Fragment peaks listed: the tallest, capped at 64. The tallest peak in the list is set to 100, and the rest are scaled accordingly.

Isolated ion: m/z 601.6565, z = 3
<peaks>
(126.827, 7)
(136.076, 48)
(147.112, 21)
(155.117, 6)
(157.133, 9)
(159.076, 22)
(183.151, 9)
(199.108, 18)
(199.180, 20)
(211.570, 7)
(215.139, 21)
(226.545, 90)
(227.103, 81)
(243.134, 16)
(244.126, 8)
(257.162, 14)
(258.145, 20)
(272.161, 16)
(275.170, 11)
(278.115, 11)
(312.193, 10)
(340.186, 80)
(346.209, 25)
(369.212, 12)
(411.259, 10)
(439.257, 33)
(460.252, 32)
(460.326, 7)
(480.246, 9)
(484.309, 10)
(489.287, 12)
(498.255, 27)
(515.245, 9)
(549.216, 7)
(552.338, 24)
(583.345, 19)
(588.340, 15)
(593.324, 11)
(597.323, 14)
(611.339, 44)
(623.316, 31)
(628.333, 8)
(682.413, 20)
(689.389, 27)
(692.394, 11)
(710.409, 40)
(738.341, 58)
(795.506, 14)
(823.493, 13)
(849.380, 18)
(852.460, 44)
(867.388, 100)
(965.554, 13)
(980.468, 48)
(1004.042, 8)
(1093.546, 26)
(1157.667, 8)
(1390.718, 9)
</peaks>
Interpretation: TGLPEIVLIEDYNAQK
Certainty: 99%
Precursor mass error: +0.8 ppm
Source protein: ABC-type sugar transport system, periplasmic component (Ferpe_1216, H9UCR1)
Taxon: Fervidobacterium pennivorans
Neutral mass: 1801.948 Da
Stretches of unproven order: T1-G2
Ion assignments:
y1	147.11
y2	275.17
y3	346.21
y4	460.25
y5	623.32
y6	738.34
y7	867.39
y8	980.47
y9	1093.55
b2	159.08
b3	272.16
b4	369.21
b5	498.26
b6	611.34
b7	710.41
b8	823.49
y2-H2O	257.16
y2-NH3	258.15
y7-H2O	849.38
b5-H2O	480.25
b6-H2O	593.32
b7-H2O	692.39
a6	583.35
a7	682.41
PE-CO internal	199.11
EI-CO internal	215.14
PE internal	227.10
EI internal	243.13
YN internal	278.12
LPE internal	340.19
PEIV internal	439.26
PEIVL internal	552.34
immonium Y	136.08

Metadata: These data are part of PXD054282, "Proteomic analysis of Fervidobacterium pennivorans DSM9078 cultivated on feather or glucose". Taxon: Fervidobacterium pennivorans DSM 9078. Experimental condition: strain: DSM 9078; genome: CP003260. Proteins were cut into peptides with trypsin. MS used: Orbitrap Exploris 480.